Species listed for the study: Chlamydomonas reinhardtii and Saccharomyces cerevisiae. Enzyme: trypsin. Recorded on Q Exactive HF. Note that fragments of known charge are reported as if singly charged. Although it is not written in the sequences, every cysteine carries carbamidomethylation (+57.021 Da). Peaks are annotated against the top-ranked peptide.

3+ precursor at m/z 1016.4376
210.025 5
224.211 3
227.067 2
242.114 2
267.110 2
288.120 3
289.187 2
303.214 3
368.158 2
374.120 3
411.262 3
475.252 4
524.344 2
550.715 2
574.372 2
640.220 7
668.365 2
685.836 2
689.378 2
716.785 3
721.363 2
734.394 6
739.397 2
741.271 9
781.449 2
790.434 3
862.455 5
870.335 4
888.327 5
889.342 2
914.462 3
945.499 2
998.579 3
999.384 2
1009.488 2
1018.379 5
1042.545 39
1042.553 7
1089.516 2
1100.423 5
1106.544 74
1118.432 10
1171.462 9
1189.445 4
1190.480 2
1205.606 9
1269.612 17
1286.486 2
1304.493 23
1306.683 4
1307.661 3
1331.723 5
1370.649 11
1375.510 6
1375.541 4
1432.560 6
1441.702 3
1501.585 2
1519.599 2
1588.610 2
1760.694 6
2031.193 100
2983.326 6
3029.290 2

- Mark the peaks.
  1106.54 y9, 1304.49 b11, 1269.61 y10, 1370.65 y11, 1118.43 b9, 1171.46 b10-H2O, 741.27 b6, 1205.61 y10-CH4SO, 640.22 b5, 1042.55 y9-CH4SO, 1432.56 b13, 1760.69 b17-H2O, 734.39 y6, 1100.42 b9-H2O, 888.33 b7, 862.46 y7, 1189.45 b10, 1375.54 b12, 870.34 b7-H2O, 288.12 internal TAD, 374.12 b3, 303.21 y2, 716.79 b13^2, 1441.70 y12, 574.37 y5, 227.07 b2-H2O, 999.38 b8-H2O, 267.11 internal EH, 368.16 internal EHT, 1501.59 b14-H2O, 550.72 b9-H2O^2, 685.84 y11^2, 945.50 y8-CH4SO, 1009.49 y8, 1286.49 b11-H2O, 721.36 y12^2, 1588.61 b15-H2O, 1089.52 y9-NH3, 1519.60 b14

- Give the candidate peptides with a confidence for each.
  (+42.01)-SDEEHTFETADAGSSATYPM(+15.99)QCSALRK (confident)

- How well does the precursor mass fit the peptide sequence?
  A theoretical m/z of 1016.4380 puts the error at -0.4 ppm.

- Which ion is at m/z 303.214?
  mz=303.214; ion=y2; description=the last 2 residues (RK), charge 1+

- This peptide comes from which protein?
  Eukaryotic translation initiation factor 5A-1 (HYP2, P23301, Saccharomyces cerevisiae), residues 2 to 28.